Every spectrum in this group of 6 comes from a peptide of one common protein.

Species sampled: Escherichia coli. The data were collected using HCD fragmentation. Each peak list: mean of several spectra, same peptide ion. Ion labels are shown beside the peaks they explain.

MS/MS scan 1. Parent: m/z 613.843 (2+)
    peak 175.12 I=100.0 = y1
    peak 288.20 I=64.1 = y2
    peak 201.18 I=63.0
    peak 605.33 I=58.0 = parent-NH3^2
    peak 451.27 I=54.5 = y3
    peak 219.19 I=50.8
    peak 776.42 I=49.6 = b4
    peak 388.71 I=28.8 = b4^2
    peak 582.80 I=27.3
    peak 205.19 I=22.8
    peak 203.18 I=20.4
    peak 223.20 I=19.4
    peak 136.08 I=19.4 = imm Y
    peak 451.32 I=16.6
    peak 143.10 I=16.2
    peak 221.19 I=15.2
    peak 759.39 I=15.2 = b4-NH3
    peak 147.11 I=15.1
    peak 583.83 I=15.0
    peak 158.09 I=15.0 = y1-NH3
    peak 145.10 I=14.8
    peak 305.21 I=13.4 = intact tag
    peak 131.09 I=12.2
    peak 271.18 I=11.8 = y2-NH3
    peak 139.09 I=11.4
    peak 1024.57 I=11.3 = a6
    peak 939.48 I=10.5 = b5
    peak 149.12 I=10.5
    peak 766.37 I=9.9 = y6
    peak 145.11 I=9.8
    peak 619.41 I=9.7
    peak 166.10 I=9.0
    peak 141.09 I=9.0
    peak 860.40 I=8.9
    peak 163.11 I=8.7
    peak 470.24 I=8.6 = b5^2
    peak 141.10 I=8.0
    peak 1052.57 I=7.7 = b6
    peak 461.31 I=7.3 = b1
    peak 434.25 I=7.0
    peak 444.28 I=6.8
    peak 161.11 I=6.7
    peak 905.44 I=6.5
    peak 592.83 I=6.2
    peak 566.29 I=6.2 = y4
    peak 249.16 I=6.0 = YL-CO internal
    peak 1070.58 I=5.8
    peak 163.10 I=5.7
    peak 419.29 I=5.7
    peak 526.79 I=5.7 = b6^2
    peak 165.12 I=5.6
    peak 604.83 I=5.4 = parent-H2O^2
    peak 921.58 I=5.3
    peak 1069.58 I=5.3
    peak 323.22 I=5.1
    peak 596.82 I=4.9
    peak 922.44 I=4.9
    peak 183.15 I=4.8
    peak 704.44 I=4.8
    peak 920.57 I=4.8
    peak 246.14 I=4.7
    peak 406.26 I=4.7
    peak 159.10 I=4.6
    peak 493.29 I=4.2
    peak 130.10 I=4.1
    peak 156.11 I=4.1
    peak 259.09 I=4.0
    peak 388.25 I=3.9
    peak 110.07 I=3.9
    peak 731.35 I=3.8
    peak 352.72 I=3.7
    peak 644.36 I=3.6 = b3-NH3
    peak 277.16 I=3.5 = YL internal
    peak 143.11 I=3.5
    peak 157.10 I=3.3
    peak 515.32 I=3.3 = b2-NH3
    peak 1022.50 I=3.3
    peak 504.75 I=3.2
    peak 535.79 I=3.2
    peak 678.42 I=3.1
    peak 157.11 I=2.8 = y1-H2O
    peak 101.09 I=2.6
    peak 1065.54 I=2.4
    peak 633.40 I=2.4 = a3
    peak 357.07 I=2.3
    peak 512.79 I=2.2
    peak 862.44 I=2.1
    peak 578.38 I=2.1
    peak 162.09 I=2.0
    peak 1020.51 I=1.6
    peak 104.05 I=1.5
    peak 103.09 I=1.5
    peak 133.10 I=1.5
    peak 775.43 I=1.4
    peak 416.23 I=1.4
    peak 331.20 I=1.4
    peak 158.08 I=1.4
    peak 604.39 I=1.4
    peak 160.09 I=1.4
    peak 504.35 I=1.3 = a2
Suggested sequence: [iTRAQ8plex]-RAEDYLR
ID confidence: 98%
Could also be: n/a

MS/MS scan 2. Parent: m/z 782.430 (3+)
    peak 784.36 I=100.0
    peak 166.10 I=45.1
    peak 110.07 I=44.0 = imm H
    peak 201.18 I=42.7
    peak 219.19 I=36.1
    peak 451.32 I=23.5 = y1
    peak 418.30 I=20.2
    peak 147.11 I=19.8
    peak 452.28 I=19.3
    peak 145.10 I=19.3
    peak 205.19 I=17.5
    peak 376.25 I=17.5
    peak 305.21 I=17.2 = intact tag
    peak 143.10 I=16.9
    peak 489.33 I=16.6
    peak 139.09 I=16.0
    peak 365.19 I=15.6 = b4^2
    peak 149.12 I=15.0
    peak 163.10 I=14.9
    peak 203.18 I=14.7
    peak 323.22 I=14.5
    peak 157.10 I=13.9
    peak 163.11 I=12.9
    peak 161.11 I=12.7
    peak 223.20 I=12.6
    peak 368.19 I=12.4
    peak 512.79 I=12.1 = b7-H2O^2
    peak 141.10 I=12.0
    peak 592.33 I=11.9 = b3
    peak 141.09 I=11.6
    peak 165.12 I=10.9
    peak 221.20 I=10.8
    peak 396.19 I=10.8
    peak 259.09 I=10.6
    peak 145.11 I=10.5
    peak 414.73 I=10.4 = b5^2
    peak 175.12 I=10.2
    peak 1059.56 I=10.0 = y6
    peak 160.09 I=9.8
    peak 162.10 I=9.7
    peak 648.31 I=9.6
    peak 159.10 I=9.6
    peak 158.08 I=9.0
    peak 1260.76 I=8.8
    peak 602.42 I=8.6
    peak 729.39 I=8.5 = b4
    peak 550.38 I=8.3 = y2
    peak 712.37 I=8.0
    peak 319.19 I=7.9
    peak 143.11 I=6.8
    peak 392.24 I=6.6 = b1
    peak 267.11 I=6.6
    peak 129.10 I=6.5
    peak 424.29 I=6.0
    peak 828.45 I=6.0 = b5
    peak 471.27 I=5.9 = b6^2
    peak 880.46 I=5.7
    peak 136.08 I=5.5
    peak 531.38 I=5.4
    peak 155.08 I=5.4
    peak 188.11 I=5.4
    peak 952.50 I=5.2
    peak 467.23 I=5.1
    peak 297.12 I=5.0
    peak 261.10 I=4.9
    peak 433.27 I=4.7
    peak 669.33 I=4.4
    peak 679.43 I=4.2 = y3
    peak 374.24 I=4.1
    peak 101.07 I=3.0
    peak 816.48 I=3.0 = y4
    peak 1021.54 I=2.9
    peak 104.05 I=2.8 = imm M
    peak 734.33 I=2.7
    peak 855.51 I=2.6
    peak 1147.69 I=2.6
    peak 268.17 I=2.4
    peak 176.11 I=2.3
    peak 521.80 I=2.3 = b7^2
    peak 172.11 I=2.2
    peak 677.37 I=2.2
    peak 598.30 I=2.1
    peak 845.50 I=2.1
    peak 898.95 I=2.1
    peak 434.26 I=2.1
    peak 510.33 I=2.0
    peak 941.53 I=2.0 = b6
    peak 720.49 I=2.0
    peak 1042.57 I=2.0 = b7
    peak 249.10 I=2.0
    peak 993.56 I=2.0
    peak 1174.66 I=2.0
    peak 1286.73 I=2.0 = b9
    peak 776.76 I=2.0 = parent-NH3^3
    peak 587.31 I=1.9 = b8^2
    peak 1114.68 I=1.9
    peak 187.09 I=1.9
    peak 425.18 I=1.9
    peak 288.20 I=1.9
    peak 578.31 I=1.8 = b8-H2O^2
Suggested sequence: [iTRAQ8plex]-SAEHVLTMLNEHEVK[iTRAQ8plex]
ID confidence: 99%
Could also be: n/a

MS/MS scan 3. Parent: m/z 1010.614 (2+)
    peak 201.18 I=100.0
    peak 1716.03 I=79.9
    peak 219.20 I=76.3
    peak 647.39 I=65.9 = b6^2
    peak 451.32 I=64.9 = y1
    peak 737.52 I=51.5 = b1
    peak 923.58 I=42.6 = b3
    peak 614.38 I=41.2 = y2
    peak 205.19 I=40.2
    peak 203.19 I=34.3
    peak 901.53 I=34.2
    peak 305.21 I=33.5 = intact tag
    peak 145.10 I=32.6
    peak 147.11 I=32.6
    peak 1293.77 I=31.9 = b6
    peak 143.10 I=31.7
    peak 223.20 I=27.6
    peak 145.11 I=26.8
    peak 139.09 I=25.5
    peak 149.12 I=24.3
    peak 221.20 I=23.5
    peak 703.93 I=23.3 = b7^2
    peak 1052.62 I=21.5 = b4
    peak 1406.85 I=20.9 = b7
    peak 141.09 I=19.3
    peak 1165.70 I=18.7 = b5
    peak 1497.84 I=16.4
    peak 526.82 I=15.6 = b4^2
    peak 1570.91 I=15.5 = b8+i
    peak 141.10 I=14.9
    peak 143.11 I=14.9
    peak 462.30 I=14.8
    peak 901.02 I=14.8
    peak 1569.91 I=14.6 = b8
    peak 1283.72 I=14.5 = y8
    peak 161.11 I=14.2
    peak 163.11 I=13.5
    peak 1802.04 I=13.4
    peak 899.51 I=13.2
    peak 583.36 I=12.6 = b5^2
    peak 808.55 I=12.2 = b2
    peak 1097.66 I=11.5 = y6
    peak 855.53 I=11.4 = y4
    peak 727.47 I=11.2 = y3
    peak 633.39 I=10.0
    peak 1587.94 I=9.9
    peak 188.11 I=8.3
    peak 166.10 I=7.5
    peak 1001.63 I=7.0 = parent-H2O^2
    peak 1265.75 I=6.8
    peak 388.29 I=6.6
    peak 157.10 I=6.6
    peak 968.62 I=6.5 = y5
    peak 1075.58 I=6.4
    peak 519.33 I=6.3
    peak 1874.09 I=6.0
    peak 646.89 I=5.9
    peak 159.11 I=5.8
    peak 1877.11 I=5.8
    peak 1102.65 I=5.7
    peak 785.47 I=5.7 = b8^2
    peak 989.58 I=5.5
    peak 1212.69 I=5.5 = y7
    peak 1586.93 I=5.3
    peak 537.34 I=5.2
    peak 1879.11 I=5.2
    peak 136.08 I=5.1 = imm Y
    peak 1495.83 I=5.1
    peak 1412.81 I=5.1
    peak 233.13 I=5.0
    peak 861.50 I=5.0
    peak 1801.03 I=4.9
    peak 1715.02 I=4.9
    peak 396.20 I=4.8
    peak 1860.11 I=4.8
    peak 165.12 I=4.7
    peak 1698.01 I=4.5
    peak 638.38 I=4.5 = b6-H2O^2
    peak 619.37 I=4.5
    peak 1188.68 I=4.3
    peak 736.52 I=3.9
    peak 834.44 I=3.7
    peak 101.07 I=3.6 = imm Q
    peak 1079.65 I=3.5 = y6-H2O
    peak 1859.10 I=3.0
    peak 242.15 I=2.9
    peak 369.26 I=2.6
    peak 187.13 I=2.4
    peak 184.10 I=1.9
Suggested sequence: [iTRAQ8plex]-K[iTRAQ8plex]ADEIQIYK[iTRAQ8plex]
ID confidence: 99%
Could also be: n/a

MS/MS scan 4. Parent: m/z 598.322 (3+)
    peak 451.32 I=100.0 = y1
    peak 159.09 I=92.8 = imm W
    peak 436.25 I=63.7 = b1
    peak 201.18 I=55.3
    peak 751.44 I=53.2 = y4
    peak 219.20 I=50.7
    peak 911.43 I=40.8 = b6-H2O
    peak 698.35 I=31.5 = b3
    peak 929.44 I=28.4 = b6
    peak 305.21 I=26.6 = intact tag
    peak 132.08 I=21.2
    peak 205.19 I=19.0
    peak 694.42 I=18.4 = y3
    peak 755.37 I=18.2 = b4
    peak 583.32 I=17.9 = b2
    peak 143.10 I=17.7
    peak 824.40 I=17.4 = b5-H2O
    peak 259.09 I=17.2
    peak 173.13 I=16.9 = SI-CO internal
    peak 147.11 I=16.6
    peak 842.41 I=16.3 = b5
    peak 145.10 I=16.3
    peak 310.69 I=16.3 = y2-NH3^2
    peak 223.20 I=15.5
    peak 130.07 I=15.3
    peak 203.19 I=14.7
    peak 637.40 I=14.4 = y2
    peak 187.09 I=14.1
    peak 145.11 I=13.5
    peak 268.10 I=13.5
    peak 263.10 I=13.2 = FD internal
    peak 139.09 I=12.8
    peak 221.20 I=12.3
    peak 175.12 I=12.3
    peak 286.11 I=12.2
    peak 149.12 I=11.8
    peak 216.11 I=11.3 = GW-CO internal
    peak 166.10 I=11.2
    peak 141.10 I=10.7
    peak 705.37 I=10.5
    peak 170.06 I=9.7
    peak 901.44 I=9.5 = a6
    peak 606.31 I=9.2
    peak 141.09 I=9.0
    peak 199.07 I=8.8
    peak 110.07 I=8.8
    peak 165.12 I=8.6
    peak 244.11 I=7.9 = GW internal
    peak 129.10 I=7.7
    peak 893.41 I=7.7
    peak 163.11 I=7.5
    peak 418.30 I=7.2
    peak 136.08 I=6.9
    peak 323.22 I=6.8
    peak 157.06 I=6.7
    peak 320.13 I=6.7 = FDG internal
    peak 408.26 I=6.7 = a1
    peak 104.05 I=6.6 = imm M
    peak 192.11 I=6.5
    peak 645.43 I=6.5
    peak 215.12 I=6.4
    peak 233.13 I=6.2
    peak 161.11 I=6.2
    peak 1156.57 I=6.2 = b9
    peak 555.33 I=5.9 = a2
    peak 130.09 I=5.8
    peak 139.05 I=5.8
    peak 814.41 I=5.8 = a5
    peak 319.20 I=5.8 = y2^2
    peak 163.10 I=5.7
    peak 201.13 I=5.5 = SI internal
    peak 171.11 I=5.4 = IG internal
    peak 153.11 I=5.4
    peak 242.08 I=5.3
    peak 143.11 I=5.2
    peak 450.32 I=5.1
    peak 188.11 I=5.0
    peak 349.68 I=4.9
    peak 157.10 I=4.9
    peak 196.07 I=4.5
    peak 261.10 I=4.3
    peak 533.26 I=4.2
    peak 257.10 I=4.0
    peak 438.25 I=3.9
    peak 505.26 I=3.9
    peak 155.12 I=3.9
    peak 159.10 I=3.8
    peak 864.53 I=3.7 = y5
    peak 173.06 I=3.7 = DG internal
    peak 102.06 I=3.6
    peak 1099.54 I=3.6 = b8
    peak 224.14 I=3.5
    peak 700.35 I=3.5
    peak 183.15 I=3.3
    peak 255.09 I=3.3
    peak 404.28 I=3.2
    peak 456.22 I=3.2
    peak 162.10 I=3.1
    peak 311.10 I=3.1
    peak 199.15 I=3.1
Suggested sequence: [iTRAQ8plex]-MFDGSSIGGWK[iTRAQ8plex]
ID confidence: 99%
Could also be: n/a

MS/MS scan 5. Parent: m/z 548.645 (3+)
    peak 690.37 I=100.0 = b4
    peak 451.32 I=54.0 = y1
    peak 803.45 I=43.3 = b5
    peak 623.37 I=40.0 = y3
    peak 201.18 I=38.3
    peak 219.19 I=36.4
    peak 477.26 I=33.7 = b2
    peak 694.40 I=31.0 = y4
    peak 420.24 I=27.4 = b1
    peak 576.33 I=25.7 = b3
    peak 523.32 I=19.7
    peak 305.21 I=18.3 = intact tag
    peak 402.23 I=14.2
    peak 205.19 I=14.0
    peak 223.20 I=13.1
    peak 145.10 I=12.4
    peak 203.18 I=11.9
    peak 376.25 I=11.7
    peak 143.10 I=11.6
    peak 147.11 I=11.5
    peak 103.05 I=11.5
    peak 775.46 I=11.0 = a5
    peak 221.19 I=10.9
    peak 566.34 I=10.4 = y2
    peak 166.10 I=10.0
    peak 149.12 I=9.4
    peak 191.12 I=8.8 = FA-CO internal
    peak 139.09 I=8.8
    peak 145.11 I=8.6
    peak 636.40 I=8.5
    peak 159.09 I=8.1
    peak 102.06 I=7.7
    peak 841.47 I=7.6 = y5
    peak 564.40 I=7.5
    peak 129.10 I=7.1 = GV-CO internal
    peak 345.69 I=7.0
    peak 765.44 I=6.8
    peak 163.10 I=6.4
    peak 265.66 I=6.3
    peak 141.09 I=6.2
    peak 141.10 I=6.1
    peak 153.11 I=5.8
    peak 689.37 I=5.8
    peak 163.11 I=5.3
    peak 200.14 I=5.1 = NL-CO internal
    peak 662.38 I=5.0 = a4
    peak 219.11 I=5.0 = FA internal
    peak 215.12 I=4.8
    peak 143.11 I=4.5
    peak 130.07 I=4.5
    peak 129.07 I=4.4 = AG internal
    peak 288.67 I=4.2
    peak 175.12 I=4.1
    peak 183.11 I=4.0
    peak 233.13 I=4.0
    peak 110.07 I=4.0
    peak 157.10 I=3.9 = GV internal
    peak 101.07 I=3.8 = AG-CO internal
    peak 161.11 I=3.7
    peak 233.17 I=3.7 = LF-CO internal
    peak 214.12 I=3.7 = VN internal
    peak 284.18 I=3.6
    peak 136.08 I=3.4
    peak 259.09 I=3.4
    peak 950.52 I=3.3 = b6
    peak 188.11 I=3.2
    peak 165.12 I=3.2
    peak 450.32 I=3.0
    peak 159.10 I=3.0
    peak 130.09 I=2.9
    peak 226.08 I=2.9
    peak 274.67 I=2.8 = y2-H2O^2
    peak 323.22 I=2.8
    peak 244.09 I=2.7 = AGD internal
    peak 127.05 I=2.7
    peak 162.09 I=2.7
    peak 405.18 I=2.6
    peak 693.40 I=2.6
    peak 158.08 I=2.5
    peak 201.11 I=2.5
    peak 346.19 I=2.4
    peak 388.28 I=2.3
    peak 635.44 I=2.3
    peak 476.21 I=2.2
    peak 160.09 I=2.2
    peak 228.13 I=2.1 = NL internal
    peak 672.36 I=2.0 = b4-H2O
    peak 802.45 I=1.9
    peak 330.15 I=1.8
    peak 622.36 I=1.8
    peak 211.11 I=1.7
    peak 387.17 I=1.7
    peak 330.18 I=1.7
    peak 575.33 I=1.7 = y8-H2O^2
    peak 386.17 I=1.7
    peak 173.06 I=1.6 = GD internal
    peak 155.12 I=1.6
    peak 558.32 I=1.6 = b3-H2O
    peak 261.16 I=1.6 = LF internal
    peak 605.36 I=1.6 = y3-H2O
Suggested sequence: [iTRAQ8plex]-N[Deamidated]GVNLFAGDK[iTRAQ8plex]
ID confidence: 99%
Could also be: n/a

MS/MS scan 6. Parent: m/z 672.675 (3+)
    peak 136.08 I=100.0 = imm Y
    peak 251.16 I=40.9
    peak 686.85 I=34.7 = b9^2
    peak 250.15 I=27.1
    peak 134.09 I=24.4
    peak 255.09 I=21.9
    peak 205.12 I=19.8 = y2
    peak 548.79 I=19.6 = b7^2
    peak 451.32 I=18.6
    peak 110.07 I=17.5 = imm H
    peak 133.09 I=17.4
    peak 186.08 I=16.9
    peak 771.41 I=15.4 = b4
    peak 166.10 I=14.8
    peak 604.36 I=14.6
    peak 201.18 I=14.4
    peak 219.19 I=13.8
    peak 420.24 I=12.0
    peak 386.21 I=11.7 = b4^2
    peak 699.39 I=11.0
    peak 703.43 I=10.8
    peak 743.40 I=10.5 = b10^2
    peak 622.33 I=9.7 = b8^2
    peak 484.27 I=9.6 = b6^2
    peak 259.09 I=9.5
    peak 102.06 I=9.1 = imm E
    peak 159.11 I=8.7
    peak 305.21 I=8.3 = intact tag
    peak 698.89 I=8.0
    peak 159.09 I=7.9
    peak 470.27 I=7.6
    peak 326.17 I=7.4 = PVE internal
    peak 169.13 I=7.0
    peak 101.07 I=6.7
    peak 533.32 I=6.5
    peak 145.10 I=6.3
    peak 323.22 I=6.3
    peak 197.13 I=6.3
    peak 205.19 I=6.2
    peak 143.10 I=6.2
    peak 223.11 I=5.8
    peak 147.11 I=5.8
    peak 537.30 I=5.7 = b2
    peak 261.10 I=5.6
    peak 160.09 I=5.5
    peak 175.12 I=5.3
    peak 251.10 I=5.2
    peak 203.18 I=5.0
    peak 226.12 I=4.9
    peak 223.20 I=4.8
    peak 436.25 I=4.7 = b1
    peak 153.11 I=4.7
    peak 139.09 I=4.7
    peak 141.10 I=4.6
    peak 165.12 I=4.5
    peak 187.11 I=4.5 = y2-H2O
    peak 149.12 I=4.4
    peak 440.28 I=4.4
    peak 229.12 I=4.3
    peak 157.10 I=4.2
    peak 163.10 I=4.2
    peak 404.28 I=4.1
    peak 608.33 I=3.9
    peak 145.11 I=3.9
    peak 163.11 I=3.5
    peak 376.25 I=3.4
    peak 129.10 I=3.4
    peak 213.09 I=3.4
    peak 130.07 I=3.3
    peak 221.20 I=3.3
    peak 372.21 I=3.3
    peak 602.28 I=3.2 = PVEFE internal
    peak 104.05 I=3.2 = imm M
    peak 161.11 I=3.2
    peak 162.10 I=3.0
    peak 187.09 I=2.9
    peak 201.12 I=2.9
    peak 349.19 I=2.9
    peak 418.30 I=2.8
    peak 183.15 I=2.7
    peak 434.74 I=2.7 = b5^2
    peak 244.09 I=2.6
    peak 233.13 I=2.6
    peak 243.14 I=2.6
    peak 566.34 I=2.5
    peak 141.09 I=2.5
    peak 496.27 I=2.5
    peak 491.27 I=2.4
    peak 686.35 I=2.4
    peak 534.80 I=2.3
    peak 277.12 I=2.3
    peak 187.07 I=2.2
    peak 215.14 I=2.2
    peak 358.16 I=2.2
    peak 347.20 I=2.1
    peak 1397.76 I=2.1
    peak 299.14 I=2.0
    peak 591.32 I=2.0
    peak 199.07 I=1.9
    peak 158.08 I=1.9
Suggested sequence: [iTRAQ8plex]-MTPHPVEFELYYSV
ID confidence: 99%
Could also be: n/a

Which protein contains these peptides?
Glutamine synthetase (glnA, P0A9C5).

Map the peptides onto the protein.
SAEHVLTMLNEHEVK (2-16), MFDGSSIGGWK (49-59), RAEDYLR (111-117), KADEIQIYK (232-240), NGVNLFAGDK (278-287), MTPHPVEFELYYSV (456-469).

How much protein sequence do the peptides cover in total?
Residues covered: 66; residues in the protein: 469; coverage: 14%.